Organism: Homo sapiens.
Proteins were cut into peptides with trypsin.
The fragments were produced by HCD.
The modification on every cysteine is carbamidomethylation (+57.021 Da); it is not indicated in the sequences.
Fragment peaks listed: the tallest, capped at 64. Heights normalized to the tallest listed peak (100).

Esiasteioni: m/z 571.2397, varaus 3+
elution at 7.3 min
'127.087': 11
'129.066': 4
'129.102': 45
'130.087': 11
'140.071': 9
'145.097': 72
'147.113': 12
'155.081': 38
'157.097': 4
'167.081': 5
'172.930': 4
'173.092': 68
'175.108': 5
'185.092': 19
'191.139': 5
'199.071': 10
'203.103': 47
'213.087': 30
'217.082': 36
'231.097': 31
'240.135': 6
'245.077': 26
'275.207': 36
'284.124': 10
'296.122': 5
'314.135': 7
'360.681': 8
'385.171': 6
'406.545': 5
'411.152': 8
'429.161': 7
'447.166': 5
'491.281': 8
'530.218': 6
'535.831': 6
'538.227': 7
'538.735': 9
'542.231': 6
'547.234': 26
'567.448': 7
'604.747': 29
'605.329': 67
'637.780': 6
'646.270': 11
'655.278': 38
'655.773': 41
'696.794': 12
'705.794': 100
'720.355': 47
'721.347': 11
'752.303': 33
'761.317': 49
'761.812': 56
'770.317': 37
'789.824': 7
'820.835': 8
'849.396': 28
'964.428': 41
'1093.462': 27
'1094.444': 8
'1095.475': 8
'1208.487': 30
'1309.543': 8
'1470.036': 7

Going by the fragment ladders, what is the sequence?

Precursor neutral mass is 1710.697 Da (m/z 571.2397, charge state 3+).

The y series is read from the C-terminus and starts from water plus a proton (19.018):
y1 147.113: +128.095 = K
y2 275.207: +128.094 = K
y4 491.281: +216.074 = tentatively D + T, or E + S, order unknown
y 605.329: +114.048 = tentatively N, or G + G
y 720.355: +115.026 = D
y 849.396: +129.041 = E
y 964.428: +115.032 = D
y 1093.462: +129.034 = E
y 1208.487: +115.025 = D
y 1309.543: +101.056 = T
Mass difference, last y ion to MH+: 402.16 = a gap that this step does not resolve

These singly charged ions give only part of the sequence: [gap 402.16]TDEDED[gap 114.048][gap 216.074]KK.

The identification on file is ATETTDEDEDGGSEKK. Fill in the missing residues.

Gap 402.16 -> ATET (402.175)
Gap 114.048 -> GG (114.043)
Gap 216.074 -> SE (216.075)
Whole peptide: calculated 1710.707 Da, measured 1710.697.

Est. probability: 90%
Peak labels: 705.794 [y13^2] | 145.097 [a2] | 173.092 [b2] | 605.329 [y6] | 761.812 [y14-NH3^2] | 761.317 [y14-H2O^2] | 203.103 [TT internal] | 720.355 [y7] | 129.102 [y1-H2O] | 964.428 [y9] | 655.278 [y12^2] | 155.081 [b2-H2O] | 770.317 [y14^2] | 217.082 [TD internal] | 275.207 [y2] | 231.097 [TE internal] | 1208.487 [y11] | 213.087 [TE-H2O internal] | 604.747 [y11^2] | 849.396 [y8] | 1093.462 [y10] | 547.234 [y10^2] | 245.077 [DE internal] | 185.092 [TT-H2O internal] | 147.113 [y1] | 696.794 [y13-H2O^2] | 646.270 [y12-H2O^2] | 130.087 [y1-NH3] | 199.071 [TD-H2O internal] | 284.124 [b3-H2O] | 1309.543 [y12] | 820.835 [y15^2] | 360.681 [y7^2] | 491.281 [y4] | 538.227 [y10-H2O^2] | 385.171 [b4-H2O] | 175.108 [TT-CO internal]